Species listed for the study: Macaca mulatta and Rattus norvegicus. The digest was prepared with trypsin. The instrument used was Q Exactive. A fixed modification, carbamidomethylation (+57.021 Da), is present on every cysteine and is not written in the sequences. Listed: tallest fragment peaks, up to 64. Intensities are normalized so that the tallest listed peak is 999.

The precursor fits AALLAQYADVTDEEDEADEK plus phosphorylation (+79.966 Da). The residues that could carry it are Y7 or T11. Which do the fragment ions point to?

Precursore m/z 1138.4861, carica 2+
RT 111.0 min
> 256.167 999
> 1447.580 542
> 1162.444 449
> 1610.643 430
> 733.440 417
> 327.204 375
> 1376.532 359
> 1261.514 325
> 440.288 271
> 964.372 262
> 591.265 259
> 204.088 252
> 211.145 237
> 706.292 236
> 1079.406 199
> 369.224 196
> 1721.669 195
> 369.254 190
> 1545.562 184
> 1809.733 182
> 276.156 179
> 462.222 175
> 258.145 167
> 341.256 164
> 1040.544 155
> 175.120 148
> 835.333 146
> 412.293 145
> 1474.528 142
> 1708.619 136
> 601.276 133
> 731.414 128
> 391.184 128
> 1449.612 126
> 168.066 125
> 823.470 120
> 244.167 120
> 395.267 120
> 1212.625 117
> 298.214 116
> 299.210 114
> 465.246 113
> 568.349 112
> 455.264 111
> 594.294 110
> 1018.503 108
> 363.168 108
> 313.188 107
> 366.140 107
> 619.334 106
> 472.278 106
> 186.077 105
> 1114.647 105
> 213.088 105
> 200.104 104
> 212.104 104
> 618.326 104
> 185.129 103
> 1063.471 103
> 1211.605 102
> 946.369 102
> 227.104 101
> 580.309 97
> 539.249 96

The assignment to T11 agrees with b7 at 731.414, y12 at 1474.528 and y13 at 1545.562, while the assignment to Y7 does not. T11 is the site: AALLAQYADVT(ph)DEEDEADEK.

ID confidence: 0.90
Matched peaks: 185.129 [AL internal] | 200.104 [AQ internal] | 256.167 [b3] | 258.145 [y2-H2O] | 276.156 [y2] | 298.214 [ALL internal] | 313.188 [LAQ internal] | 341.256 [a4] | 363.168 [AQY internal] | 369.254 [b4] | 391.184 [y3] | 412.293 [a5] | 440.288 [b5] | 462.222 [y4] | 568.349 [b6] | 591.265 [y5] | 706.292 [y6] | 731.414 [b7] | 835.333 [y7] | 946.369 [y8-H2O] | 964.372 [y8] | 1079.406 [y9] | 1162.444 [y10-H3PO4] | 1261.514 [y11-H3PO4] | 1376.532 [y12-H3PO4] | 1447.580 [y13-H3PO4] | 1474.528 [y12] | 1545.562 [y13] | 1610.643 [y14-H3PO4] | 1708.619 [y14] | 1809.733 [y16-H3PO4]